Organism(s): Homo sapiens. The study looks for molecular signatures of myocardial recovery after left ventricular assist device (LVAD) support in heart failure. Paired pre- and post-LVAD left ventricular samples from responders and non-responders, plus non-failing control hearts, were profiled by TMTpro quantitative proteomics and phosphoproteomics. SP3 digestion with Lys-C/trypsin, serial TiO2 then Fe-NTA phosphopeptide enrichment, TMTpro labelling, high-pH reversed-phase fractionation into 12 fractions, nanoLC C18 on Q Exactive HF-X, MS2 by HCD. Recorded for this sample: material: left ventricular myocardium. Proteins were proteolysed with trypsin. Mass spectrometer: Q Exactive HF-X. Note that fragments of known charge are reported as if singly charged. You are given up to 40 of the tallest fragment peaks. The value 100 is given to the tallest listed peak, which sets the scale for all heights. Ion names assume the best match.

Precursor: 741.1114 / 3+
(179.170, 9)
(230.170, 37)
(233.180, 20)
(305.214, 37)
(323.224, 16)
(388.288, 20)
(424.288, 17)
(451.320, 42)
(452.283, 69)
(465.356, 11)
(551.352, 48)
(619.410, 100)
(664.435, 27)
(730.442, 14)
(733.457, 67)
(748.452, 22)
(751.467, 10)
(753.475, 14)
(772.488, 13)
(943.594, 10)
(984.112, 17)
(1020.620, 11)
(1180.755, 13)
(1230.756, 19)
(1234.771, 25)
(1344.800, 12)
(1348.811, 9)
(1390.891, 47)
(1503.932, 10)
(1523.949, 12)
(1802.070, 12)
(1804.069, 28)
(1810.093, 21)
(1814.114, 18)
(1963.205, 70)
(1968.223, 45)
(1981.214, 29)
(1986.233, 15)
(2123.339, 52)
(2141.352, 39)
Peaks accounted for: 451.320 = y1, 619.410 = y3, 748.452 = y4, 1180.755 = y5, 1390.891 = y7, 452.283 = b1, 551.352 = b2, 664.435 = b3, 730.442 = y4-H2O, 733.457 = b4-H3PO4, 943.594 = b6-H3PO4, 424.288 = a1, 772.488 = internal-PIK[TMTpro]E, 305.214 = tag ion
Leading candidate: [TMTpro]-FVLS[Phospho]PIK[TMTpro]EPAK[TMTpro]
ID confidence: firm, 99%
Runners-up: none
Mass error: +0.9 ppm | Explained intensity: 48% | Bond coverage: 8 of 10 | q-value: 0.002 | Protein match: Synaptopodin (SYNPO, Q8N3V7) | Species: Homo sapiens | Termini: one end was not made by the enzyme | Order not shown by the fragments: P5-I6, P9-A10